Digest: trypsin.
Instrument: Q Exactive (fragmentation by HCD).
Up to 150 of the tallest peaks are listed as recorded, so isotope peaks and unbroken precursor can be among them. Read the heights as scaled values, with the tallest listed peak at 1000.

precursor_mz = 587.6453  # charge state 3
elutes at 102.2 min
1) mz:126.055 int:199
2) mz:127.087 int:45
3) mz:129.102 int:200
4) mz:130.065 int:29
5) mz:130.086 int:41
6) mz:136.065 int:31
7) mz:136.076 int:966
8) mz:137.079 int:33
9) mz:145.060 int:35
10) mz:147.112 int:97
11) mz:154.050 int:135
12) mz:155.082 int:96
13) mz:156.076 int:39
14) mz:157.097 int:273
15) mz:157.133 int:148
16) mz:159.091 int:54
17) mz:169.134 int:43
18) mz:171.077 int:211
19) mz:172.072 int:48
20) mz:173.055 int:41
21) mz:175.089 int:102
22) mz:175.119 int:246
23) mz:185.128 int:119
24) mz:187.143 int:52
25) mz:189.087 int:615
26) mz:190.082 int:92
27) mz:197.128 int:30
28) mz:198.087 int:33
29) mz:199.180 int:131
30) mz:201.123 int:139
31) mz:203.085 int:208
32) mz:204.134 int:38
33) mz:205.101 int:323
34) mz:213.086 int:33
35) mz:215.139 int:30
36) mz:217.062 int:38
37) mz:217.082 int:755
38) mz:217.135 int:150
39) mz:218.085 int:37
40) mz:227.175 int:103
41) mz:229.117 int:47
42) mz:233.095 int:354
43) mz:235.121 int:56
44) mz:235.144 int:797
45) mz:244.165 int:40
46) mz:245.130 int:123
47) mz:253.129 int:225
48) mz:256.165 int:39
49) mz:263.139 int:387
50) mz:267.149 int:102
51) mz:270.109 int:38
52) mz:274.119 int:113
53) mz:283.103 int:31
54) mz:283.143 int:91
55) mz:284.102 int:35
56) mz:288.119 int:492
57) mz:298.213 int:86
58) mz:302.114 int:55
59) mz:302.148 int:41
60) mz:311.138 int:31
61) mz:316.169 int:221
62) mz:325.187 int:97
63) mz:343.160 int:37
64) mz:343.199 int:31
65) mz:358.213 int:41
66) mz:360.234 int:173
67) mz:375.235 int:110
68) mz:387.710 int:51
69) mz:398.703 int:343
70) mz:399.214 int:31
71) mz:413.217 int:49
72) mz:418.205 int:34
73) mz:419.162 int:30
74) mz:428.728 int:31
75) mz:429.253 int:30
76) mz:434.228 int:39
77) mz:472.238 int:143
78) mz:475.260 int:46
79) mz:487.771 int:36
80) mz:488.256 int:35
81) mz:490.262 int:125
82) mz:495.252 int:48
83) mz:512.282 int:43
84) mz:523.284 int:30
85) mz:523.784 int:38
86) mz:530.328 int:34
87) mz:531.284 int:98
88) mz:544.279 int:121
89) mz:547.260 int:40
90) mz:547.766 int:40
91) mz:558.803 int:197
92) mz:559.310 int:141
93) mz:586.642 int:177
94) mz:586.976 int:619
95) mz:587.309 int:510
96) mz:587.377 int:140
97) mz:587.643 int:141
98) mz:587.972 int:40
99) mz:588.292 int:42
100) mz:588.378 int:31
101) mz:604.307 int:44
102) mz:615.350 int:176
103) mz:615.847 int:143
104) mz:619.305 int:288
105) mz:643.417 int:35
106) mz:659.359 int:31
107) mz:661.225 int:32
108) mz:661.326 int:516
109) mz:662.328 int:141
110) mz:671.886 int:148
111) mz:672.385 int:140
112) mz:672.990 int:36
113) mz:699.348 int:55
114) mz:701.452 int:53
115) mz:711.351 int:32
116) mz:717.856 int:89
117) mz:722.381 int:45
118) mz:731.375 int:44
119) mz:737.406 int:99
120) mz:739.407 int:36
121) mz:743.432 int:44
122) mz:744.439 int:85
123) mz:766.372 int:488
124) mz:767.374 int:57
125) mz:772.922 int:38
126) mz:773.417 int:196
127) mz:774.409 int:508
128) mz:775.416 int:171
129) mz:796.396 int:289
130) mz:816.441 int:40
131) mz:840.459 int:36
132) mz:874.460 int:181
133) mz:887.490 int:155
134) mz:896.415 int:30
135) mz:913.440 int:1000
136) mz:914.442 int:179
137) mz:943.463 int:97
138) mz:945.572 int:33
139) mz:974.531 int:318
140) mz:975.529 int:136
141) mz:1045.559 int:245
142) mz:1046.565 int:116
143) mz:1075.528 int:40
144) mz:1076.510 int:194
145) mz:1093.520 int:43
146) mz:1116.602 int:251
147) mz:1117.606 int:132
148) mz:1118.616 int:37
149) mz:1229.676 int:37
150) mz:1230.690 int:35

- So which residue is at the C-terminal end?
  Arginine, R.

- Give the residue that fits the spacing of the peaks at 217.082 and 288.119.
  The match is alanine (A): gap 71.037, residue mass 71.037.

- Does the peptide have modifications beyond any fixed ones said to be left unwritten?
  Nope.

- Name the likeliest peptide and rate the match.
    SEAMLLAASIIGEDGKR	0.99

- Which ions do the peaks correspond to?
  175.119 y1, 360.234 y3, 475.260 y4, 604.307 y5, 661.326 y6, 774.409 y7, 387.710 y7++, 887.490 y8, 974.531 y9, 487.771 y9++, 1045.559 y10, 523.284 y10++, 1116.602 y11, 558.803 y11++, 1229.676 y12, 615.350 y12++, 671.886 y13++, 737.406 y14++, 772.922 y15++, 217.082 b2, 288.119 b3, 419.162 b4, 270.109 b3-H2O, 189.087 a2, 587.643 precursor+++, 256.165 int(LAA), 298.213 int(LLA), 316.169 int(AML), 343.199 int(LAAS), 358.213 int(MLL), 429.253 int(AMLL), 218.085 b2 13C, 523.784 y10++ 13C, 559.310 y11++ 13C, 587.972 precursor+++ 13C, 615.847 y12++ 13C, 662.328 y6 13C, 672.385 y13++ 13C, 775.416 y7 13C, 975.529 y9 13C, 1046.565 y10 13C, 1117.606 y11 13C, 1118.616 y11 13C2

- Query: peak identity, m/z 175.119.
  That peak, m/z 175.119, is y1: the last residue (R), charge 1+.

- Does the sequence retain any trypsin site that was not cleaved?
  The count is 1, after K16.

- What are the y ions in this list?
  y1, y3, y4, y5, y6, y7, y8, y9, y10, y11, y12, y13, y14 and y15.

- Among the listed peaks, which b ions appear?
  b2, b3 and b4.